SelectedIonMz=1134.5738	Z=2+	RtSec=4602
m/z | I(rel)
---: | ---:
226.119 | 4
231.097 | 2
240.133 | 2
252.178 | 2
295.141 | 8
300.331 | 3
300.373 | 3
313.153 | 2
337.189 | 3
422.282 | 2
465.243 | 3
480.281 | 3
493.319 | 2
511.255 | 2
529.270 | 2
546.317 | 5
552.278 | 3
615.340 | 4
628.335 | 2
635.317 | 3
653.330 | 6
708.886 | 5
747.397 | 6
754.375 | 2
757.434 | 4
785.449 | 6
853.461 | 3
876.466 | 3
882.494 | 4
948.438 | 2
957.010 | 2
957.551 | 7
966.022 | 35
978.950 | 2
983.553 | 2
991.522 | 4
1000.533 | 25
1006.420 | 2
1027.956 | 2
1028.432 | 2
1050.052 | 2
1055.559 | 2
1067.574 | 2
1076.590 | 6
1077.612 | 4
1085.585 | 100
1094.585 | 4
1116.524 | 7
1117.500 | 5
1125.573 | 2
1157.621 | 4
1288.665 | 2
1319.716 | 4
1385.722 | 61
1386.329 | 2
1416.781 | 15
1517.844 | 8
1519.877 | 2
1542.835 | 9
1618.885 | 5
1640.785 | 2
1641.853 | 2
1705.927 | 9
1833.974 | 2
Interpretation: AVS[Phospho]PQSTK[Label:2H(4)]PMAESITYAAVAR[Label:13C(6)] - near certain, 99%
Mods: phosphorylation on S3, a SILAC label on K8 and a heavy SILAC label on R21
Elemental formula: C88[13C]6H153[2H]4N26O34PS
Theoretical neutral mass: 2267.1266 Da
Precursor mass error: +2.8 ppm
Share of listed intensity explained: 73%
Bonds covered: 13 of 20
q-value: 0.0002
From protein: Leukocyte-associated immunoglobulin-like receptor 1 (LAIR1, Q6GTX8)
Neutral mass: 2267.133 Da
Order not fixed by the main ion series: A1-S3, A11-E12, S13-I14, T15-Y16, A18-V19, A20-R21
Ion assignments: 1085.585 (parent-H3PO4^2+), 1385.722 (y13), 966.022 (y18^2+), 1000.533 (y19-H3PO4^2+), 1705.927 (y16), 295.141 (int PQS-H2O), 1517.844 (y14), 957.551 (y9), 653.330 (b7-H3PO4), 785.449 (b8-H3PO4), 546.317 (int PQSTK[Label:2H(4)]), 1618.885 (y15), 757.434 (y7), 226.119 (int PQ), 882.494 (b9-H3PO4), 1157.621 (y11), 853.461 (y16^2+), 337.189 (b4-H3PO4), 465.243 (b5-H3PO4), 552.278 (b6-H3PO4), 240.133 (b3-H3PO4), 957.010 (y18-H2O^2+), 313.153 (int PQS), 252.178 (y2), 493.319 (y5), 1050.052 (y20-H3PO4^2+), 1288.665 (y12), 1125.573 (parent-H2O^2+), 422.282 (y4), 1833.974 (y17)

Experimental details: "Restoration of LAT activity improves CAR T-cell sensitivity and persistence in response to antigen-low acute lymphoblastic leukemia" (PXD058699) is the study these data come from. Sample source (organism): Homo sapiens. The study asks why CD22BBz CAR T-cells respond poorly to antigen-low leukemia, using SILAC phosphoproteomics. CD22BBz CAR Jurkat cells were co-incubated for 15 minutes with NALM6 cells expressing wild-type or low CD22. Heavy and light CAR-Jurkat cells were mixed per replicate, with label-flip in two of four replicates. Sample conditions: strain: Jurkat (CD22BBz CAR clone) co-incubated with NALM6; material: cells; time: 15 min co-incubation; extract: phosphopeptides (TiO2 and Fe-NTA enrichment); fraction: high pH fraction 6. Peptides were produced with trypsin as the protease. For these measurements the instrument was Q Exactive HF-X and fragmentation was done by HCD.